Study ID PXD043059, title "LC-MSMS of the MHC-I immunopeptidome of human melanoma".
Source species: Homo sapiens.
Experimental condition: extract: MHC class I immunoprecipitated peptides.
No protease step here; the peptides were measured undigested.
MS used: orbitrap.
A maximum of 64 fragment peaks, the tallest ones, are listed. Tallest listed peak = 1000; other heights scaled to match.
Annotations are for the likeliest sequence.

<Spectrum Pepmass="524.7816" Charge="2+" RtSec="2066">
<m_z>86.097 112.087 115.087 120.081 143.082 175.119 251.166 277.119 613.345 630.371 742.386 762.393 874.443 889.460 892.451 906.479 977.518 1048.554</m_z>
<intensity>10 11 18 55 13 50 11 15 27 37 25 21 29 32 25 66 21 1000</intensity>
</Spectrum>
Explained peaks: imm. R-NH3 = 112.09, a2 = 115.09, imm. F = 120.08, b2 = 143.08, y1 = 175.12, y4++ = 251.17, y5-NH3 = 613.35, y5 = 630.37, y6-NH3 = 742.39, b8 = 874.44, y7-NH3 = 889.46, y7 = 906.48, y8 = 977.52, parent = 1048.55
Candidate: AAFEEAVRR
How sure: 0.99
Mass error: +2.4 ppm
Explained intensity: 95%
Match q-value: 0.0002
From protein: Ras-related protein Rab-9A (RAB9A, P51151)
Location: 163-171
Measured neutral mass: 1047.549 Da